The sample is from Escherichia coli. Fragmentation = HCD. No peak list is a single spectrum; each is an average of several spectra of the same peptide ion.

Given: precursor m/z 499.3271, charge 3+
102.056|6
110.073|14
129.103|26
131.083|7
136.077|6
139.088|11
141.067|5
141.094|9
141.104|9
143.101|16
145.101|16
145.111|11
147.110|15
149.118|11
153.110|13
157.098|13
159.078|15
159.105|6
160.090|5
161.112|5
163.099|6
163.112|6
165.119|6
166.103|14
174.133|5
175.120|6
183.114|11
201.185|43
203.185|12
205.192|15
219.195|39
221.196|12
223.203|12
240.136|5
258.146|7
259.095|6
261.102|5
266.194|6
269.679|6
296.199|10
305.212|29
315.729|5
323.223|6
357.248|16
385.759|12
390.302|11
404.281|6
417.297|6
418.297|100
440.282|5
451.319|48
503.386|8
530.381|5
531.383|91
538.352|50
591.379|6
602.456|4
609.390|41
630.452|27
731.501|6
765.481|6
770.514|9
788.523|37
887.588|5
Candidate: (+304.21)-ILVTGVASK(+304.21)
Estimated confidence: high, 99%
Also possible: none in contention
Intensity explained: 57%
Cleavages seen: 8 of 8
Protein match: Enoyl-[acyl-carrier-protein] reductase [NADH] FabI (fabI, P0AEK4)
Interpreted peaks:
y1+ 451.32
y2+ 538.35
y2++ 269.68
y3+ 609.39
y5+ 765.48
b1+ 418.30
b2+ 531.38
b3+ 630.45
b4+ 731.50
b5+ 788.52
b6+ 887.59
y3-H2O+ 591.38
b5-H2O+ 770.51
a1+ 390.30
a2+ 503.39
a3+ 602.46
internal-GV-CO 129.10
internal-TG-CO 131.08
internal-TG-H2O 141.07
internal-GV 157.10
internal-TG 159.08
internal-VTG-H2O 240.14
internal-VTG 258.15
whole tag 305.21